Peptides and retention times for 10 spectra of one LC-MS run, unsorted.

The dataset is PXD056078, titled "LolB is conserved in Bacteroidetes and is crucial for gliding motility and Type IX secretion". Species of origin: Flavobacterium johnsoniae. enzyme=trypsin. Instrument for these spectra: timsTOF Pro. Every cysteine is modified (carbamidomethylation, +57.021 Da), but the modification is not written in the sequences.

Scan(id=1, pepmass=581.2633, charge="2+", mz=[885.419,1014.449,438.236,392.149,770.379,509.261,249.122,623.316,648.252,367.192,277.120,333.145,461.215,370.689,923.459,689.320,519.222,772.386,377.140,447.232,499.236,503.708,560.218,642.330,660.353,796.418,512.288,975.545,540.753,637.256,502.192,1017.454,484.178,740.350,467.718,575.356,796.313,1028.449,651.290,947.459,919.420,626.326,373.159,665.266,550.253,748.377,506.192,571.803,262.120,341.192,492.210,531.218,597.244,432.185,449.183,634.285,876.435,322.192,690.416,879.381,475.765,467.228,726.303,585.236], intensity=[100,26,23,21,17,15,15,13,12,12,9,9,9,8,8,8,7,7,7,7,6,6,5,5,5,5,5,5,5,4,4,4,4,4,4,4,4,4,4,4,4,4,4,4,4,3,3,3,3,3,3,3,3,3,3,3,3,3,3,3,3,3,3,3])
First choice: FEDFNAAYGK
Probability: 0.99
Fragment matches: {"y8": 885.419, "y9": 1014.449, "y4": 438.236, "b3": 392.149, "y7": 770.379, "a2": 249.122, "y6": 623.316, "y3": 367.192, "b2": 277.120, "EDFN internal": 506.192, "FN internal": 262.120}
tR = 26.9 min

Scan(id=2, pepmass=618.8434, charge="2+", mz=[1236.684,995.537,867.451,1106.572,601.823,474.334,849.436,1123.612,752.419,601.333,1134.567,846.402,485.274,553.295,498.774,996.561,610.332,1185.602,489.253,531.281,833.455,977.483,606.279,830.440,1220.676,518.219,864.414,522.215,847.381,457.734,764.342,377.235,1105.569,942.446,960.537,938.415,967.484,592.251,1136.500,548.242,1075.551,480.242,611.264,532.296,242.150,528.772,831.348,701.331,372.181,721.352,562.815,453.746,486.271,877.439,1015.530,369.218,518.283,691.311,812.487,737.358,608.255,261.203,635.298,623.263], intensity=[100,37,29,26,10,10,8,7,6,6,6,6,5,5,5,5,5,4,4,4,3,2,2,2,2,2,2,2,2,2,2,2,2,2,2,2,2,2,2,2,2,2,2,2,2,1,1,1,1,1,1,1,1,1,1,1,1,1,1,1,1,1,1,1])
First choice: LQKDYDTLIK
Probability: 0.99
Fragment matches: {"parent": 1236.684, "y8": 995.537, "y7": 867.451, "y9-17": 1106.572, "y4": 474.334, "y7-18": 849.436, "y9": 1123.612, "y6": 752.419, "b7-18": 846.402, "b4": 485.274, "y9-18^2": 553.295, "parent-17^2": 610.332, "b8^2": 489.253, "b8": 977.483, "b7": 864.414, "b7-17": 847.381, "y9-18": 1105.569, "b8-18^2": 480.242, "b2": 242.150}
tR = 23.8 min

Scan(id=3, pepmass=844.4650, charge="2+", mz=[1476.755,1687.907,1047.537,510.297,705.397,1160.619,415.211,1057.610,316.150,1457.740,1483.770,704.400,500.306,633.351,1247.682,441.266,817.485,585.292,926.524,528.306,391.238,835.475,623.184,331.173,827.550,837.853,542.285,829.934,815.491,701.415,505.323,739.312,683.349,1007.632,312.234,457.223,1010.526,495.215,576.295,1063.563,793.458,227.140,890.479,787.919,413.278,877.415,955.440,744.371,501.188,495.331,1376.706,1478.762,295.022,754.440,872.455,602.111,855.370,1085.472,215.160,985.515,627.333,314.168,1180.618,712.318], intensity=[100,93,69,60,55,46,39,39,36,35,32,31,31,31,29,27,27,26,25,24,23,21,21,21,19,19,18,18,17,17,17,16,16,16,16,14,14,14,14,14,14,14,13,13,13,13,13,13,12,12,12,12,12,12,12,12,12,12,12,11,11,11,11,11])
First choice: IVVESIDDLAEIFPK
Probability: 0.99
Fragment matches: {"y9": 1047.537, "b5-18": 510.297, "y10": 1160.619, "VES internal": 316.150, "y13-18": 1457.740, "y6": 704.400, "a5": 500.306, "y5": 633.351, "b4": 441.266, "y7": 817.485, "b5": 528.306, "y3": 391.238, "b3": 312.234, "y2-17": 227.140, "y14^2": 787.919, "a4": 413.278, "y12": 1376.706}
tR = 56.4 min

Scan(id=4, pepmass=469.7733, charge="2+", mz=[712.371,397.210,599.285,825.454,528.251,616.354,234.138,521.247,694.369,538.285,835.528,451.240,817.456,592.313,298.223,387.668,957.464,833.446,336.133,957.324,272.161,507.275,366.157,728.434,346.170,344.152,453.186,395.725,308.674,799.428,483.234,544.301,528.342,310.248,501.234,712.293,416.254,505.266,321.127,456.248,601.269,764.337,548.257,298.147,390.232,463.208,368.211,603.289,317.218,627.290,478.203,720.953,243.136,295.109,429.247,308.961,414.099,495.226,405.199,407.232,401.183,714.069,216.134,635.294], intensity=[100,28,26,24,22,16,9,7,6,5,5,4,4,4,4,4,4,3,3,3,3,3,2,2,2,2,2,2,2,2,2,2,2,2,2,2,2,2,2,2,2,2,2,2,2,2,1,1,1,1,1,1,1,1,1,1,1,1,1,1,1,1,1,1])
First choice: LILAMYSK
Probability: 0.99
Fragment matches: {"y6": 712.371, "y3": 397.210, "y5": 599.285, "y7": 825.454, "y4": 528.251, "y6-18": 694.369, "MY internal": 295.109, "y2-18": 216.134}
tR = 35.1 min

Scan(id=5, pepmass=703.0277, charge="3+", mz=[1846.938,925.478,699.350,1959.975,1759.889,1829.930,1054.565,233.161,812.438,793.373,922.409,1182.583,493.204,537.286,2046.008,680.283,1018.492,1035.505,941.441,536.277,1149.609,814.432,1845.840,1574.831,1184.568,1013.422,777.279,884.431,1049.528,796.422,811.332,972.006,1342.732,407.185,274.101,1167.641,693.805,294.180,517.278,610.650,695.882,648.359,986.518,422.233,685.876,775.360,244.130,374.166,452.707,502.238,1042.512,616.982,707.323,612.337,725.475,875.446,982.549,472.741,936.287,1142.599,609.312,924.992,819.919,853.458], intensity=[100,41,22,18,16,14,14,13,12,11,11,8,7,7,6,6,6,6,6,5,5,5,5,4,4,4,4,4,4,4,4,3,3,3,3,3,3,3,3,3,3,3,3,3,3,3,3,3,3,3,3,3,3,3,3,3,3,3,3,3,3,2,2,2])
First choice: FLSGEYDKIELIYNQFK
Probability: 0.99
Fragment matches: {"y15": 1846.938, "y5": 699.350, "y16": 1959.975, "y14": 1759.889, "y15-17": 1829.930, "y8": 1054.565, "a2": 233.161, "y6": 812.438, "b10": 1182.583, "b9-18": 1035.505, "y4": 536.277, "y9-18": 1149.609, "y16-17^2": 972.006, "SGE internal": 274.101, "y9": 1167.641, "y2": 294.180, "y10^2": 648.359, "y3": 422.233, "DK internal": 244.130}
tR = 47.8 min

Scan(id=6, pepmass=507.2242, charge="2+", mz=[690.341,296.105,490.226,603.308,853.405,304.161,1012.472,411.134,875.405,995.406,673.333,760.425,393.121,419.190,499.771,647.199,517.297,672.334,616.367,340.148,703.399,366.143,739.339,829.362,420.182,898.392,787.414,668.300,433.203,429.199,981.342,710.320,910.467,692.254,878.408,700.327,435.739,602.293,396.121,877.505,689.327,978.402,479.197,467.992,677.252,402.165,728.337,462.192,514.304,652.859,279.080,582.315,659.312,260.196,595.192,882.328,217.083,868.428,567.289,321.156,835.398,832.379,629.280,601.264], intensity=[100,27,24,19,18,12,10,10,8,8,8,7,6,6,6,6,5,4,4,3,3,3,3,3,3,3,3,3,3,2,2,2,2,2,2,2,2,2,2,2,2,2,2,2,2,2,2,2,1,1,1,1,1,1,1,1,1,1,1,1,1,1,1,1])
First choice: CYSIADER
Probability: 0.99
Fragment matches: {"y6": 690.341, "a2": 296.105, "y4": 490.226, "y5": 603.308, "y7": 853.405, "y2": 304.161, "b3": 411.134, "b3-18": 393.121, "y3": 419.190, "y6-18": 672.334, "IADE internal": 429.199, "y3-17": 402.165, "y7-18": 835.398}
tR = 17.5 min

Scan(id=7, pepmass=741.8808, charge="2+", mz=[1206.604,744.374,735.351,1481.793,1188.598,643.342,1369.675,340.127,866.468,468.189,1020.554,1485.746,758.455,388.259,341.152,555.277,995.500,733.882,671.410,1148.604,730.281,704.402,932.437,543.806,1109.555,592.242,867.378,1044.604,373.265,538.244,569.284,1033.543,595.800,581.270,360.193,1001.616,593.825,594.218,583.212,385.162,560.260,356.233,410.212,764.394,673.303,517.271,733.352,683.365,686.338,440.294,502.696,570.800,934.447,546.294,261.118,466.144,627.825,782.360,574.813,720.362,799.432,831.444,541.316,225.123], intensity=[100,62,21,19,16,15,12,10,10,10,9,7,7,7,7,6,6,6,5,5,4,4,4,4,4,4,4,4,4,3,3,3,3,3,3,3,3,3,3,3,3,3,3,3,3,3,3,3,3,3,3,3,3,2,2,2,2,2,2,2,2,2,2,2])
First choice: IYPNEYSVEIQK
Probability: 0.99
Fragment matches: {"y10": 1206.604, "y10-18": 1188.598, "y11": 1369.675, "y7": 866.468, "y3": 388.259, "y9^2": 555.277, "y8": 995.500, "y9": 1109.555, "b7": 867.378, "parent-17^2": 733.352}
tR = 30.3 min

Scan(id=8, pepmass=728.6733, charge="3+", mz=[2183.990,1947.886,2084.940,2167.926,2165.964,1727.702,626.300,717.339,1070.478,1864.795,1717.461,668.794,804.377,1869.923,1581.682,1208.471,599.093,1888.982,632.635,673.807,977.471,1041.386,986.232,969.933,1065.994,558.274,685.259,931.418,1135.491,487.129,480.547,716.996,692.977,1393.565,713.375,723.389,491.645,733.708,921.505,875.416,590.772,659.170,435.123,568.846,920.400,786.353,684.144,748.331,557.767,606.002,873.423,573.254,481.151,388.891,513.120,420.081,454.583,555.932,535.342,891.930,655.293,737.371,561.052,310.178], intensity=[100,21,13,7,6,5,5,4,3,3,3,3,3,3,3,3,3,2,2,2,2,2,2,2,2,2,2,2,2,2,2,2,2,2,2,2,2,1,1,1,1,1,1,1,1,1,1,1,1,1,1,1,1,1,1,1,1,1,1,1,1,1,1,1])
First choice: VHSDHLDEHHEMLFFYK
Probability: 0.99
Fragment matches: {"y15": 1947.886, "y16": 2084.940, "y9^2": 626.300, "b9": 1070.478, "b11^2": 668.794, "b7": 804.377, "y7": 977.471, "b7-18": 786.353, "y11^2": 748.331, "y8^2": 557.767, "y13^2": 873.423, "y2": 310.178}
tR = 31.5 min

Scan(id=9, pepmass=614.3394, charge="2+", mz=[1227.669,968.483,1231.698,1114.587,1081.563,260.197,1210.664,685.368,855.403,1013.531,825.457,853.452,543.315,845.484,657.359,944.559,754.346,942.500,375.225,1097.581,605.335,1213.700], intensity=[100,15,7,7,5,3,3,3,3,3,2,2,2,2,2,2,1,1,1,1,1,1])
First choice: ITAERNPADLK
Probability: 0.99
Fragment matches: {"parent": 1227.669, "b9": 968.483, "y10": 1114.587, "b10": 1081.563, "y2": 260.197, "b6": 685.368, "y9": 1013.531, "a8": 825.457, "b8": 853.452, "y5": 543.315, "y6": 657.359, "y8": 942.500, "y3": 375.225, "parent-18^2": 605.335}
tR = 15.8 min

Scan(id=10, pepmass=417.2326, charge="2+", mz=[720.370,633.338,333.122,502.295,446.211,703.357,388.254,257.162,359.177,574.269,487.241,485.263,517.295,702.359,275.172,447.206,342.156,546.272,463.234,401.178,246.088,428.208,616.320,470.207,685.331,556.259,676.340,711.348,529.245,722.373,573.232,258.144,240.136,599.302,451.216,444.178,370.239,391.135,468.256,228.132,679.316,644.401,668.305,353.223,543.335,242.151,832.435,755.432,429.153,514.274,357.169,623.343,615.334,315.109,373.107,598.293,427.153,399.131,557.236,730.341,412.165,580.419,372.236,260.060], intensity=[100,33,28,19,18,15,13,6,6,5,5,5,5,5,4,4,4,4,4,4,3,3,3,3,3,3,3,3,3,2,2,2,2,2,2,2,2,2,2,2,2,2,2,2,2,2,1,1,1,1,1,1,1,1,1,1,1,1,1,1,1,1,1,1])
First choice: ISMNLQK
Probability: 0.99
Fragment matches: {"y6": 720.370, "y5": 633.338, "SMN internal": 333.122, "y4": 502.295, "b4": 446.211, "y6-17": 703.357, "y3": 388.254, "y2-18": 257.162, "MNL internal": 359.177, "y4-17": 485.263, "y6-18": 702.359, "y2": 275.172, "MN internal": 246.088, "y5-17": 616.320, "y2-17": 258.144, "NL internal": 228.132, "LQ internal": 242.151, "SMN-18 internal": 315.109}
tR = 22.0 min